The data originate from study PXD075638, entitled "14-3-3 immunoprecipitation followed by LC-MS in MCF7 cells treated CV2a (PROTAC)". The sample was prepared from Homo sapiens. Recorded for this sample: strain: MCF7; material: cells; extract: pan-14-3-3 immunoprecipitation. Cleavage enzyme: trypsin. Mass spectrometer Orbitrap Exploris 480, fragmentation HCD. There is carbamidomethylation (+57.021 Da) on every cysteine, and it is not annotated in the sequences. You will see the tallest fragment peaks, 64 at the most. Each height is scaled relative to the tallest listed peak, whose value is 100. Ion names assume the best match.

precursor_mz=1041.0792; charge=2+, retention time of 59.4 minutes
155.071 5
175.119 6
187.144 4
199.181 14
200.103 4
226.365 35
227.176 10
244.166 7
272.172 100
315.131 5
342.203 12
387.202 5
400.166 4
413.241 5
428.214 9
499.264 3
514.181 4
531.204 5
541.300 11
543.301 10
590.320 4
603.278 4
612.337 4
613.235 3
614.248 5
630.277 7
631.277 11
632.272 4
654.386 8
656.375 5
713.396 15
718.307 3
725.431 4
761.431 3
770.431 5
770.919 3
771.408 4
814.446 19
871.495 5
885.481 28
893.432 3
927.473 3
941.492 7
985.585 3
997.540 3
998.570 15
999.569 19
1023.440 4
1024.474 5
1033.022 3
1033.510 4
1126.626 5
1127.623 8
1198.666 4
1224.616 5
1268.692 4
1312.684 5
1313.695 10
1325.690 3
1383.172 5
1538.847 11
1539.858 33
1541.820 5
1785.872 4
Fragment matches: y1 175.119, a2 199.181, b2 227.176, b3 342.203, b4 413.241, b5 541.300, b6 654.386, b7 725.431, b13 1312.684, b13+i 1313.695
Best match: LLDAQLATGGLVCPARRLR picked at isotope +1
How sure: 0.20
Other contenders: LLDAQLATGGLVCPAR[Deamidated]RLR, 0.05